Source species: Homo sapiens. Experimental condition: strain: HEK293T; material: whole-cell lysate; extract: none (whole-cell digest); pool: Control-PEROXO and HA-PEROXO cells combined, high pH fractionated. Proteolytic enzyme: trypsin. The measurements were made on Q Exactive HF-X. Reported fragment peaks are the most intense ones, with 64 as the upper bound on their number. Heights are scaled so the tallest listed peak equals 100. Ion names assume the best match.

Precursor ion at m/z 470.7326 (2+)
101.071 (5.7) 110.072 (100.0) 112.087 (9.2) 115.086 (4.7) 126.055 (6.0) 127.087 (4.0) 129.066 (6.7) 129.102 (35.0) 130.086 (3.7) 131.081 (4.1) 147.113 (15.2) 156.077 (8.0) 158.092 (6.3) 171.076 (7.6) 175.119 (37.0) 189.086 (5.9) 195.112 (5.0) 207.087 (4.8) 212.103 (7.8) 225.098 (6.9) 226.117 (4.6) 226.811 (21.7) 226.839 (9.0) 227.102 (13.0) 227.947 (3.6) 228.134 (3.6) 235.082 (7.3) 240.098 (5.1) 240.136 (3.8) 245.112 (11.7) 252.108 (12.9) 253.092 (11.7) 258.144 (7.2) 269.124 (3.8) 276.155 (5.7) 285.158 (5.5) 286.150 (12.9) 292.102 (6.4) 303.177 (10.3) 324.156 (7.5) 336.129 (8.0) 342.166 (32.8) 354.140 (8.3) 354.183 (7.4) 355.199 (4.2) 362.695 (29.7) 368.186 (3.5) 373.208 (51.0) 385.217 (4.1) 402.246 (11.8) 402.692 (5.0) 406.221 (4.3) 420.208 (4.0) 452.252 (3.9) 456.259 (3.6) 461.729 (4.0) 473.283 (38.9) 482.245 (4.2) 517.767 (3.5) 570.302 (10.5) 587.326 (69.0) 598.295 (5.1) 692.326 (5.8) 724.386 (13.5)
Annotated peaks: 175.12: y1, 303.18: y2, 402.25: y3, 473.28: y4, 587.33: y5, 724.39: y6, 362.70: y6++, 420.21: y7++, 354.14: b3, 158.09: y1-NH3, 286.15: y2-NH3, 385.22: y3-NH3, 456.26: y4-NH3, 570.30: y5-NH3, 354.18: y6-NH3++, 336.13: b3-H2O, 189.09: a2, 461.73: precursor-H2O++, 225.10: internal-DH-CO, 228.13: internal-VQ, 252.11: internal-HN, 253.09: internal-DH, 285.16: internal-NAV, 101.07: imm(Q), 110.07: imm(H), 112.09: imm(R-NH3)
Best hit: TDHNAVQR (firm, 99%)
Chemical formula: C37H61N15O14
Matched intensity: 56%
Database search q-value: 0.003
Protein's organism: Homo sapiens
Cleavage: one end was not made by the enzyme
Residues the ladder does not order: none